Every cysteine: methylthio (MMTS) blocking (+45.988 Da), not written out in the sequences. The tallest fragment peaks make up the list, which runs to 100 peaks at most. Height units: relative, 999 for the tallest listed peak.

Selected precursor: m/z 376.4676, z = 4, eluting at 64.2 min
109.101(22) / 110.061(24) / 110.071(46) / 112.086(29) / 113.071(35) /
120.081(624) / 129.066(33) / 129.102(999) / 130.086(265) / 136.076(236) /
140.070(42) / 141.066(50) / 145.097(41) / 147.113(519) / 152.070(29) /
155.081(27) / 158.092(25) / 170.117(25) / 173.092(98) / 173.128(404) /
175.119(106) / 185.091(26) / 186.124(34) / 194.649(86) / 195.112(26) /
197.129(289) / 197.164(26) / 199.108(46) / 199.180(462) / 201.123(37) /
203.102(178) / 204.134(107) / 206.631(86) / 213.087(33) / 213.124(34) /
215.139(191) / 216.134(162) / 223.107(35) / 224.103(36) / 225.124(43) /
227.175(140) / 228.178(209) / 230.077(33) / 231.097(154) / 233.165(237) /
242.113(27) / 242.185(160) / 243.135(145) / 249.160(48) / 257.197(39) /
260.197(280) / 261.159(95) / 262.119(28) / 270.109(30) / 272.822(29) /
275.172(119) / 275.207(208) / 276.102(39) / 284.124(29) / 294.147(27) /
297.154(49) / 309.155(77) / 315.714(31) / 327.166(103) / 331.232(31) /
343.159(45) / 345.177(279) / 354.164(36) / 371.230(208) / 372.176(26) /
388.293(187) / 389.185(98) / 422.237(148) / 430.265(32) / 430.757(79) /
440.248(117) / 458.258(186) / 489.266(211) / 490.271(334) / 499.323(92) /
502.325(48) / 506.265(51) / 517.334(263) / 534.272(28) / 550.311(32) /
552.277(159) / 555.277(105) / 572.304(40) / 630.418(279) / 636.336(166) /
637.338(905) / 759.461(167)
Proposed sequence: KSELNATEIELKK (0.99)
Molecular formula: C65H115N17O23
Bonds covered: 11 of 12
Protein's organism: Saccharomyces cerevisiae
Measured neutral mass: 1501.841 Da
Order taken from the database: K1-S2
Peak labels:
- 129.102: y1-H2O
- 130.086: y1-NH3
- 147.113: y1
- 173.092: b3 2+
- 194.649: y3 2+
- 199.108: b2-NH3
- 216.134: b2
- 257.197: y2-H2O
- 275.207: y2
- 315.714: y5 2+
- 327.166: b3-H2O
- 345.177: b3
- 354.164: int(EIE-H2O)
- 371.230: y6-H2O 2+
- 372.176: int(EIE)
- 388.293: y3
- 430.265: a4
- 430.757: y7 2+
- 440.248: b4-H2O
- 458.258: b4
- 499.323: y4-H2O
- 517.334: y4
- 555.277: b5-NH3
- 572.304: b5
- 630.418: y5
- 759.461: y6

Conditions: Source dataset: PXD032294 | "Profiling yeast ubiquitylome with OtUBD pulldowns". Organism of origin: Saccharomyces cerevisiae. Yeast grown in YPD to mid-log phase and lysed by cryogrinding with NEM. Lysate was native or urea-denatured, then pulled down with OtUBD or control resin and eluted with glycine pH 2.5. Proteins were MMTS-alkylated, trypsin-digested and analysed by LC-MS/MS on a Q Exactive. Experimental condition: material: whole cell lysate, affinity pulldown eluate; medium: YPD; time: mid-exponential phase. The protease used was trypsin. Run on Q Exactive.